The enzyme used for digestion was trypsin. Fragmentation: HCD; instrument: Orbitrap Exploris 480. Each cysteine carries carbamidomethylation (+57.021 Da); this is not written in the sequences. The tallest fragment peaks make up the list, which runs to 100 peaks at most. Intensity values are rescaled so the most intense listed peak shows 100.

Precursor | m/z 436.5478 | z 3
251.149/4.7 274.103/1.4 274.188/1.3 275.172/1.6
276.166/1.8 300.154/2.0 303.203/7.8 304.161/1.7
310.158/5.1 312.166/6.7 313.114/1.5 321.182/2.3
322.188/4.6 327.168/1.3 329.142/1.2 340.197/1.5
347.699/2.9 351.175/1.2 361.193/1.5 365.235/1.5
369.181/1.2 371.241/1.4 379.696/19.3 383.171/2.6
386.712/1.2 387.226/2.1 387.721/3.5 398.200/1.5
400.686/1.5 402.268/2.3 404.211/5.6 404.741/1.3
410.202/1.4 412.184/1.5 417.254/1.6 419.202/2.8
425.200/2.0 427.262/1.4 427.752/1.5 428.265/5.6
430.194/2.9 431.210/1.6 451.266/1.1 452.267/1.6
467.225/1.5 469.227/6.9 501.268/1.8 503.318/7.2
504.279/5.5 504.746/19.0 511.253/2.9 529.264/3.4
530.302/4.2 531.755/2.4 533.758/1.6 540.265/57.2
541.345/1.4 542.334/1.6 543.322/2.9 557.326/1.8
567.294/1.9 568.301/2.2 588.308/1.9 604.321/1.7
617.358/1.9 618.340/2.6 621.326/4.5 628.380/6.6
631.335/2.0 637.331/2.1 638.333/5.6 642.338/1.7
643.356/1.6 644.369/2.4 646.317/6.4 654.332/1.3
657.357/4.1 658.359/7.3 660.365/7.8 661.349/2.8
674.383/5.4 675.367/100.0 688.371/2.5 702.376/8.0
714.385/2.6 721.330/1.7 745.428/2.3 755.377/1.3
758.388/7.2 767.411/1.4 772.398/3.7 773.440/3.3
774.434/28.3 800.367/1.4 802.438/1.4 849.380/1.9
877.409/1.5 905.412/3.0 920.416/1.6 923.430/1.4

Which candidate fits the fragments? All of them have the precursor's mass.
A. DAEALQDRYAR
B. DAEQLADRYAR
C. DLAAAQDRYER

Selected: C, DLAAAQDRYER.

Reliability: 99%
Fragment matches:
304.161,y2+
467.225,y3+
312.166,y4++
469.227,y7++
504.746,y8++
540.265,y9++
300.154,b3+
721.330,y5-NH3+
849.380,y6-NH3+
425.200,y6-NH3++
920.416,y7-NH3+
531.755,y9-NH3++
Probable co-eluting peptide: VVGDTVGVK/2 at m/z 437.26, with y3+ 303.203, y4+ 402.268, y5+ 503.318, y7+ 675.367, y8+ 774.434